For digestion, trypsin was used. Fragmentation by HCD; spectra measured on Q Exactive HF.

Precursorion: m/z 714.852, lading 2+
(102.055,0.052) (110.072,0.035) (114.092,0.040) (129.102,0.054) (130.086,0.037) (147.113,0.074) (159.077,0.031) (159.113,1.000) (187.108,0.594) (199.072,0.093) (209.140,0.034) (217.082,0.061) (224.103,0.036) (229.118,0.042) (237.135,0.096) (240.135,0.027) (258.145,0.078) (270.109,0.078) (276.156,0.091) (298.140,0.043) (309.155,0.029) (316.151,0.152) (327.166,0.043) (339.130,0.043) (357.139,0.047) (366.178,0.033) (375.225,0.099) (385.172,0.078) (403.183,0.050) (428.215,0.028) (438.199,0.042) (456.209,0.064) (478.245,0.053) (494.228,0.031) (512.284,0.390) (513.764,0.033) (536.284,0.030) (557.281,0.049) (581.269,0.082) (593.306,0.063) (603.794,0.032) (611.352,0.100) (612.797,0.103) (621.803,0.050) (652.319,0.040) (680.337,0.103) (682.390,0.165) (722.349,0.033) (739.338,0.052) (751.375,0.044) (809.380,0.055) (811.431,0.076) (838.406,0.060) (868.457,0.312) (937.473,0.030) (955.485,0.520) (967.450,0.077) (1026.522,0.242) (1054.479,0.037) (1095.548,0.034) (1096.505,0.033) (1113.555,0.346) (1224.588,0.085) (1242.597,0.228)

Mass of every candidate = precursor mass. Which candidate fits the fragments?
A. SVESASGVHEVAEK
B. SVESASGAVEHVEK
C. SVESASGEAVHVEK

SVESASGEAVHVEK, choice C. Matched b and y ions stand at 15 for A, 18 for B and 20 for C.

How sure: near certain
Ions assigned: 102.055 (Imm-E), 110.072 (Imm-H), 129.102 (y1-H2O), 130.086 (y1-NH3), 147.113 (y1), 159.077 (internal-SA), 159.113 (a2), 187.108 (b2), 199.072 (internal-ES-H2O), 209.140 (internal-VH-CO), 217.082 (internal-ES), 229.118 (internal-VE), 237.135 (internal-VH), 258.145 (y2-H2O), 276.156 (y2), 298.140 (b3-H2O), 316.151 (b3), 366.178 (internal-HVE), 375.225 (y3), 385.172 (b4-H2O), 403.183 (b4), 456.209 (b5-H2O), 478.245 (y9 2+), 512.284 (y4), 513.764 (y10 2+), 557.281 (y11 2+), 611.352 (y5), 612.797 (y12-H2O 2+), 621.803 (y12 2+), 682.390 (y6), 811.431 (y7), 868.457 (y8), 937.473 (y9-H2O), 955.485 (y9), 1026.522 (y10), 1054.479 (b11), 1095.548 (y11-H2O), 1113.555 (y11), 1224.588 (y12-H2O), 1242.597 (y12)